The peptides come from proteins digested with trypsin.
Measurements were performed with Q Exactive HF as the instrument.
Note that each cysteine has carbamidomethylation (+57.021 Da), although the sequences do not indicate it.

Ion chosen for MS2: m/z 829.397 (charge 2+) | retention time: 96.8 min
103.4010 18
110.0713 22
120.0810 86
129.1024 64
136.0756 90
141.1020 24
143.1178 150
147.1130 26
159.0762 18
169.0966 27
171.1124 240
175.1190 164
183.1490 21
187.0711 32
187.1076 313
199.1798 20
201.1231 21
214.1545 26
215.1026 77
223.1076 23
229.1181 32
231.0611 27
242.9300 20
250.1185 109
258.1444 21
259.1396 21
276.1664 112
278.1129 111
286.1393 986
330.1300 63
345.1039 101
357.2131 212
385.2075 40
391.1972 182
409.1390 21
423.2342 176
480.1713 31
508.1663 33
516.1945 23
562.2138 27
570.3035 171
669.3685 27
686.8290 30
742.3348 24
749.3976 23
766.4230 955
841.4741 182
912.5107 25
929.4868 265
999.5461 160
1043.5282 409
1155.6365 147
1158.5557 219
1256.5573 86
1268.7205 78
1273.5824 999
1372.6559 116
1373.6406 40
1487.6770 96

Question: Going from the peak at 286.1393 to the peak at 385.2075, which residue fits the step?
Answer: A residue mass of 99.0684, that of valine (V), matches the observed gap of 99.0682.

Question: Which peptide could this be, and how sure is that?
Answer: VADVN[+0.9840]DNYPVFFTR
ID confidence: almost certain, 99%
Other contenders: n/a

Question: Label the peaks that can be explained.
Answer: 120.0810 = imm F, 136.0756 = imm Y, 143.1178 = a2, 159.0762 = internal AD-CO, 171.1124 = b2, 175.1190 = y1, 187.0711 = internal AD, 187.1076 = internal DV-CO, 215.1026 = internal DV, 231.0611 = internal N[+0.9840]D, 250.1185 = internal NY-CO, 258.1444 = a3, 259.1396 = y2-NH3, 276.1664 = y2, 278.1129 = internal NY, 286.1393 = b3, 330.1300 = internal DVN[+0.9840], 345.1039 = internal N[+0.9840]DN, 357.2131 = a4, 385.2075 = b4, 423.2342 = y3, 508.1663 = internal N[+0.9840]DNY, 570.3035 = y4, 669.3685 = y5, 686.8290 = y11^2, 749.3976 = y6-NH3, 766.4230 = y6, 929.4868 = y7, 1043.5282 = y8, 1158.5557 = y9, 1256.5573 = y10-NH3, 1273.5824 = y10, 1372.6559 = y11, 1487.6770 = y12